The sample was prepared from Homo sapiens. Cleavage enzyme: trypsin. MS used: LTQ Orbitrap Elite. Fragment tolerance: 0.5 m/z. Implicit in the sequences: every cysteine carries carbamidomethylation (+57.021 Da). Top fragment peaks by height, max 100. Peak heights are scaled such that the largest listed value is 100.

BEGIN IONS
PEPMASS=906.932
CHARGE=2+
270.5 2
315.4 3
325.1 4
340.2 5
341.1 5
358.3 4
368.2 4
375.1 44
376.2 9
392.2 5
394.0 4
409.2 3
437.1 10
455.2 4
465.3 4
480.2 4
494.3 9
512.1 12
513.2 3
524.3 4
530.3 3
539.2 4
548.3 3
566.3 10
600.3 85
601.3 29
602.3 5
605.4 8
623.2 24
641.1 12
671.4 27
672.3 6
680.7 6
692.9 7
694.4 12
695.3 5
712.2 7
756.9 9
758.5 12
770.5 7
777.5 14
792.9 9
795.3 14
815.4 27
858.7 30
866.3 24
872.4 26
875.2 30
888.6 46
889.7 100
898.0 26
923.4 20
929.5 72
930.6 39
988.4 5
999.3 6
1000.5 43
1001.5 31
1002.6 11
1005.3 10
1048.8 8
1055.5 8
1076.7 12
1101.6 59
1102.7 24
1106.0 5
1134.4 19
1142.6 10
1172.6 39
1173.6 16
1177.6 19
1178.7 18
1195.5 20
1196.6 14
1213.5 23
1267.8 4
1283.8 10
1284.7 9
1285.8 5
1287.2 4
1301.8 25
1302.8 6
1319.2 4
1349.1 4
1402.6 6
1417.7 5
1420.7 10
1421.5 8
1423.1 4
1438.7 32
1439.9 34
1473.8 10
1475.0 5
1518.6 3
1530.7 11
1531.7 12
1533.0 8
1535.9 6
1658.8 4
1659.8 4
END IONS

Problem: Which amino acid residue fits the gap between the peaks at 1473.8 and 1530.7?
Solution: The distance between the peaks is 56.9, which fits the residue mass of glycine (G), 57.0.

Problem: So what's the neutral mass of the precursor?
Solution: Neutral mass: 1811.849 Da; formula: (m/z − 1.00728) × 2.

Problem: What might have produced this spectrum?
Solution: GPGAGGDEATAGGGSAPQPPR(+6)
Match confidence: near certain, 99%

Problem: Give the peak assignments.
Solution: 600.3 [y5], 929.5 [y10], 1101.6 [y12], 375.1 [y3], 1000.5 [y11], 930.6 [y10 M+1], 1172.6 [y13], 1438.7 [b18], 1001.5 [y11 M+1], 601.3 [y5 M+1], 671.4 [y6], 815.4 [y8], 898.0 [precursor-18(2+)], 872.4 [y9], 1301.8 [y14], 623.2 [b8-18], 1102.7 [y12 M+1], 866.3 [b11-18], 1213.5 [b16], 1195.5 [b16-18], 923.4 [b12-18], 1173.6 [y13 M+1], 1196.6 [b16-18 M+1], 795.3 [b10-18], 758.5 [y7], 641.1 [b8], 512.1 [b7], 1531.7 [y17 M+1], 694.4 [b9-18], 1530.7 [y17], 1420.7 [b18-18], 1142.6 [b15], 1473.8 [y16], 494.3 [b7-18], 756.9 [y17-18(2+)], 376.2 [y3 M+1], 1055.5 [b14], 1421.5 [b18-18 M+1], 712.2 [b9], 672.3 [y6 M+1], 1302.8 [y14 M+1], 695.3 [b9-18 M+1], 340.2 [b5], 358.3 [y3-17], 1659.8 [y19 M+1], 1658.8 [y19], 465.3 [y10(2+)], 513.2 [b7 M+1], 1518.6 [b19-17]

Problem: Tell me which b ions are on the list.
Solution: b5, b7, b8, b9, b14, b15, b16 and b18.